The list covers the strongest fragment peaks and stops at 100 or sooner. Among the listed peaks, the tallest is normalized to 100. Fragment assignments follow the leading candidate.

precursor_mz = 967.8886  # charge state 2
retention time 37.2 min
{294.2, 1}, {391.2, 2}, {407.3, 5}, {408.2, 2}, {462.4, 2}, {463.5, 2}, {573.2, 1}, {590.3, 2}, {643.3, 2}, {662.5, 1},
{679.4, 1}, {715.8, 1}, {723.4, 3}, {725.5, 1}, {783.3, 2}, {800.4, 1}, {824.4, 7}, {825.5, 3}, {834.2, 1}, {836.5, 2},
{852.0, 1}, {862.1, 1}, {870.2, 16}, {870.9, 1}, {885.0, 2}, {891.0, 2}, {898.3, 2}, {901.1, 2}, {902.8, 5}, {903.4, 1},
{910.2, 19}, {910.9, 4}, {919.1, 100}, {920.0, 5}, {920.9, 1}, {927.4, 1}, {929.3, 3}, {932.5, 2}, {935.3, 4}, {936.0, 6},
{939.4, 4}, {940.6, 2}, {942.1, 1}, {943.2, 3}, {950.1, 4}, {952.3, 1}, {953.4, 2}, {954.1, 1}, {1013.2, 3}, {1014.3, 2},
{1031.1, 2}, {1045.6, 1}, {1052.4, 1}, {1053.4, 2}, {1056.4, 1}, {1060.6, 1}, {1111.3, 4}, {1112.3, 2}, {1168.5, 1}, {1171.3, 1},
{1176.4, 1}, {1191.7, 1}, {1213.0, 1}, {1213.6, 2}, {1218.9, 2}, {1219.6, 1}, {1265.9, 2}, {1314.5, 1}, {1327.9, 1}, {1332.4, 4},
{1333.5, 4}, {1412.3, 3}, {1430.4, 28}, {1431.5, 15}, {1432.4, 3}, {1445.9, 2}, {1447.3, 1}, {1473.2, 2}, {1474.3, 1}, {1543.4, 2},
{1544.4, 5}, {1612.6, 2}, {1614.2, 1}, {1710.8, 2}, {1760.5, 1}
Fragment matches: y7 at 824.4, y8 +D at 939.4, y12 at 1430.4, y13 +L at 1543.4, y14 +S[Phospho] at 1710.8, b9 at 1111.3, b13 at 1544.4, y6-18 at 643.3, y12-98 at 1332.4, y13-98(2+) at 723.4, y14-98 at 1612.6, b3-98 at 294.2, b4-98 at 407.3, b8-98 at 898.3, b9-98 at 1013.2, b10-98 at 1176.4, precursor-98(2+) at 919.1, b4-98 M+1 at 408.2, y7 M+1 at 825.5, y8 M+1 at 940.6, b9-98 M+1 at 1014.3, b9 M+1 at 1112.3, y12 M+1 at 1431.5
ID: SHS[Phospho]LPNS[Phospho]LDYAQASER
Chance of being right: 0.60
Runners-up: S[Phospho]HSLPNS[Phospho]LDYAQASER [0.40]
Protein match: Regulator of microtubule dynamics protein 3 (Rmdn3, Q3UJU9)
Position in protein: 44-59
Organism: Mus musculus
Neutral mass: 1933.763 Da

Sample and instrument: The sample was taken from Mus musculus. Conditions of this sample: run type: fraction series; material: testis; extract: phosphopeptides, SCX-IMAC enrichment; fraction: 5. The digesting enzyme was trypsin. Instrument = LTQ Orbitrap; fragmentation = CID. MS2 resolution: low (0.5 m/z tolerance).